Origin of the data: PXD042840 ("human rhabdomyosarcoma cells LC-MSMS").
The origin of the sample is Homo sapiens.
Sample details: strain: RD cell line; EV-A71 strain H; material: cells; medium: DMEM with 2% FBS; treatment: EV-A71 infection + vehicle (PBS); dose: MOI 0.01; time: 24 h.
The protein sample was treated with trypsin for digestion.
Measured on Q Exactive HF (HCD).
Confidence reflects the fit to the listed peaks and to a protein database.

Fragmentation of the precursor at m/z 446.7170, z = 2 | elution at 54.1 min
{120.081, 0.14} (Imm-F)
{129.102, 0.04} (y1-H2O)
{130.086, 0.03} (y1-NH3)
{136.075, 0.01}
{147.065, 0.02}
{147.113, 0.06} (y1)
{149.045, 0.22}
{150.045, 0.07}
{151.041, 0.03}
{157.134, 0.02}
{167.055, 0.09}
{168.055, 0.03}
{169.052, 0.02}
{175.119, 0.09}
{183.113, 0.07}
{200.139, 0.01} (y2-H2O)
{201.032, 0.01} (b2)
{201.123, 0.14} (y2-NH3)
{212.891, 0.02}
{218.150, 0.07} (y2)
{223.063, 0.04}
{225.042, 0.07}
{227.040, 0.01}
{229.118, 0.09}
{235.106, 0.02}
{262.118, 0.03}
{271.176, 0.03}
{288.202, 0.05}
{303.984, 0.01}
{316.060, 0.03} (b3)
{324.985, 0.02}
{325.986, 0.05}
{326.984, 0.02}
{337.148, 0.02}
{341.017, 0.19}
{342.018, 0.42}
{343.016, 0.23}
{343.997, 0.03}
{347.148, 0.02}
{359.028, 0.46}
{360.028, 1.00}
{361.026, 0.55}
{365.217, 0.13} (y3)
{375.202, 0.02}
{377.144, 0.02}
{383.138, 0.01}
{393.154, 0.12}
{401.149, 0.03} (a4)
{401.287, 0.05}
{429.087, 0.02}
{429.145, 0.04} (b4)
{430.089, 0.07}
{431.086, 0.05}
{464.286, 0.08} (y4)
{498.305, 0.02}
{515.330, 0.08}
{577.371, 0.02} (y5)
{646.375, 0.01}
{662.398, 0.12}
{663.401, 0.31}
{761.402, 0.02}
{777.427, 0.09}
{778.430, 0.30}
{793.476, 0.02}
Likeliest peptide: C[Pyro-carbamidomethyl]GDLVFAK (0.40); or anything else (0.60)
Neutral mass: 891.419 Da